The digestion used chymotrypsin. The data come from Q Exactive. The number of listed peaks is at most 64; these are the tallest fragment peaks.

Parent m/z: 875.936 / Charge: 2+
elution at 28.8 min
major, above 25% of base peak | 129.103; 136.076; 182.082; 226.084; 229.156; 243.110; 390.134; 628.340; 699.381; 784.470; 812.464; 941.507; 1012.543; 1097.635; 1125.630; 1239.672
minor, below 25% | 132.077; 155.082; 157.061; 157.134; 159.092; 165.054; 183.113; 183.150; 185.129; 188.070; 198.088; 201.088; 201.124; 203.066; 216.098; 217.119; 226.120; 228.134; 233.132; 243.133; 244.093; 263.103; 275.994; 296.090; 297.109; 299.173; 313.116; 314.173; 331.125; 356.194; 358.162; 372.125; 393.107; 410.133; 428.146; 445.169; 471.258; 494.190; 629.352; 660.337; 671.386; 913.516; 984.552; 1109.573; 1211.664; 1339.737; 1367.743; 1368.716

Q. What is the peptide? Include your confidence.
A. {"RQLTEAIEALNQSDY": 0.99}

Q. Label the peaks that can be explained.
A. {"1012.543": "b(9)", "941.507": "b(8)", "136.076": "imm Y", "1097.635": "a(10)", "182.082": "y(1)", "812.464": "b(7)", "1125.630": "b(10)", "699.381": "b(6)", "784.470": "a(7)", "1239.672": "b(11)", "628.340": "b(5)", "297.109": "y(2)", "984.552": "a(9)", "913.516": "a(8)", "313.116": "int(QSD-H2O)", "445.169": "int(NQSD)", "494.190": "y(4)-H2O", "331.125": "int(QSD)", "1339.737": "a(12)", "471.258": "b(8)²⁺", "671.386": "a(6)", "1367.743": "b(12)", "356.194": "int(LNQ)", "314.173": "int(EAI)", "299.173": "int(ALN)"}

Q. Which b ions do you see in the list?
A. b5, b6, b7, b8, b9, b10, b11 and b12.

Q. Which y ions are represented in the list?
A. y1 and y2.